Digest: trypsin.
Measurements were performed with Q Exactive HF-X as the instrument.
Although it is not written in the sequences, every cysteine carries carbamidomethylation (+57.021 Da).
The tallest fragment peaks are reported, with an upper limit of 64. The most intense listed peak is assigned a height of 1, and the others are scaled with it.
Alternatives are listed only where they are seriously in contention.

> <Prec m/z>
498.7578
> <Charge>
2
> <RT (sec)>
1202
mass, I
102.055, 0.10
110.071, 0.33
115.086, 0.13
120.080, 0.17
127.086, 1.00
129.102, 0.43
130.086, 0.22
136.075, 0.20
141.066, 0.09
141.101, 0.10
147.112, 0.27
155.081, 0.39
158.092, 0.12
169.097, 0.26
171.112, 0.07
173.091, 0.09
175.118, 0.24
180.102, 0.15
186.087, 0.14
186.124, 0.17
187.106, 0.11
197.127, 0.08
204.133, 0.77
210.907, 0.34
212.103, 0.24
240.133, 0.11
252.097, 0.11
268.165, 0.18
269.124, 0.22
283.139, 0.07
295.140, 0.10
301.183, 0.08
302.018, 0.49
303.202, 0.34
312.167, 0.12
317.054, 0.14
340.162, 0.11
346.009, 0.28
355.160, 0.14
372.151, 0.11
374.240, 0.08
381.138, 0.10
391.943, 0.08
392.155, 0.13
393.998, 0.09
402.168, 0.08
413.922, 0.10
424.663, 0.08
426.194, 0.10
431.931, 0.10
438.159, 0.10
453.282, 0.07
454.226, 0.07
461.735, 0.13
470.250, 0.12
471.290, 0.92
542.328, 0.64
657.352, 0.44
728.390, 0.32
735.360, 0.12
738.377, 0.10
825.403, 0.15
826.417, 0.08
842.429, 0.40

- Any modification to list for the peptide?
  No modification to report.

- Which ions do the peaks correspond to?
  y1 +K = 147.112 | y2 +G = 204.133 | y3 +V = 303.202 | y4 +A = 374.240 | y5 +P = 471.290 | y6 +A = 542.328 | y7 +D = 657.352 | y8 +A = 728.390 | y9 +N = 842.429 | y10^2 +P = 470.250 | b2 +GP = 155.081 | b3 +N = 269.124 | b4 +A = 340.162 | y1-18 = 129.102 | y1-17 = 130.086 | y2-18 = 186.124 | y2-17 = 187.106 | y9-17 = 825.403 | y10-17^2 = 461.735 | b3-17 = 252.097 | b5-17 = 438.159 | a2 = 127.086 | a4 = 312.167 | int(AP-28) = 141.101 | int(NA-28) = 158.092 | int(AP) = 169.097 | int(AV) = 171.112 | int(NA) = 186.087 | int(PN) = 212.103 | int(APA) = 240.133 | int(PAV) = 268.165 | int(PNA) = 283.139 | int(ADAP) = 355.160 | int(NADA) = 372.151

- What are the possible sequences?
  GPNADAPAVGK (high)

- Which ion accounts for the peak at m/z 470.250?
  m/z 470.250 is identified as y10^2, representing the last 10 residues (PNADAPAVGK), charge 2+.

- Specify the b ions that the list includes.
  b2, b3 and b4.